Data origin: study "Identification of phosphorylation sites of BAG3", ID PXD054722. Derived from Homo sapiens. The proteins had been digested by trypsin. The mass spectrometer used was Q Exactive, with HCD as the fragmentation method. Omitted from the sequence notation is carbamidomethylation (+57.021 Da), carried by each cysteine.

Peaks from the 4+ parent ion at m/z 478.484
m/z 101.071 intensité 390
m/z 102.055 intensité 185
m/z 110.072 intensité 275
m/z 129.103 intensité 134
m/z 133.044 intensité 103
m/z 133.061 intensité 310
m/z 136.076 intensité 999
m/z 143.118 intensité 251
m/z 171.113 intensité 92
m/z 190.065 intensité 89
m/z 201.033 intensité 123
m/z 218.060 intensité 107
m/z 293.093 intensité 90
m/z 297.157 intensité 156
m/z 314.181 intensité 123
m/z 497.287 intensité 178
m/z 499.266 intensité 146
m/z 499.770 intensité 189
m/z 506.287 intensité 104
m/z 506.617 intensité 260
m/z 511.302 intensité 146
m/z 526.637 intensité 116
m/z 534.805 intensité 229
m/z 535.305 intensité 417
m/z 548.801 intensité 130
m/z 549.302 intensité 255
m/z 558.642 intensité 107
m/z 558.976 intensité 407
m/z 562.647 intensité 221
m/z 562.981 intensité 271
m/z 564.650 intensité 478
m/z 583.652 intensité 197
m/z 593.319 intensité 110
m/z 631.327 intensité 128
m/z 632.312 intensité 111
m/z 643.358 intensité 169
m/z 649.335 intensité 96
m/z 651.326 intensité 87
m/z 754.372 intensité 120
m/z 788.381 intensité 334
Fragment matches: nothing assigned
Candidate: no peptide assigned
Measured neutral mass: 1909.907 Da